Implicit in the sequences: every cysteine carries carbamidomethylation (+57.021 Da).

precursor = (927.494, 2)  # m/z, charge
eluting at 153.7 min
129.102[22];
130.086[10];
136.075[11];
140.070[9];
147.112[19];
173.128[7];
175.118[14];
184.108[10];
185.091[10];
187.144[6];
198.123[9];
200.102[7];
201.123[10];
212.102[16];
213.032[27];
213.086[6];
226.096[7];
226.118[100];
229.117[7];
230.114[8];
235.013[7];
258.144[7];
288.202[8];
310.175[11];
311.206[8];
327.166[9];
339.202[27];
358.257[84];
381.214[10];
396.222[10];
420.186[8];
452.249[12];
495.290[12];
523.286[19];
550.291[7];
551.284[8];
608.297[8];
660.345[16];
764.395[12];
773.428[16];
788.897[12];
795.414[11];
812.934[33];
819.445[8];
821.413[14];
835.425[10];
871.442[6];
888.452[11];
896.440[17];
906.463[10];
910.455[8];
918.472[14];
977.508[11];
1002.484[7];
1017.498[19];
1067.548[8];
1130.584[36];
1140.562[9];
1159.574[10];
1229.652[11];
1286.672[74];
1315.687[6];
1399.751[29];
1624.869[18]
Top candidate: QTPQIGVIEDLHAAAYK
Probability: 0.99
Alternative assignments: none in contention
Formula: C83H132N22O26 | Monoisotopic mass: 1852.9683 Da | Intensity explained: 63% | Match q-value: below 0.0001 | Protein match: Cytochrome b-c1 complex subunit 2, mitochondrial (uqcrc2b, Q6IQ59) | Location: 168-184 | Neutral mass: 1852.973 Da
Interpreted peaks: PQ internal (226.12); y12+ (1286.67); y10+ (1130.58); y15++ (812.93); y13+ (1399.75); PQI internal (339.20); y1-H2O+ (129.10); y9+ (1017.50); y1+ (147.11); y5+ (523.29); y15+ (1624.87); y6+ (660.35); b2-H2O+ (212.10); y7+ (773.43); parent-H2O++ (918.47); PQIGV internal (495.29); y4+ (452.25); b15-NH3++ (764.40); y2+ (310.18); imm Y (136.08); y11+ (1229.65); y8+ (888.45); DL-CO internal (201.12); y1-NH3+ (130.09); y3+ (381.21); PQIG internal (396.22); PQ-CO internal (198.12); b3+ (327.17); b6-NH3+ (608.30); b2+ (230.11); b5-NH3+ (551.28); DL internal (229.12); b5-H2O+ (550.29); b2-NH3+ (213.09)

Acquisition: Sample from Danio rerio. Recorded for this sample: material: whole brain homogenate. Enzymatic digestion was performed using trypsin. Mass spectrometer used: Q Exactive.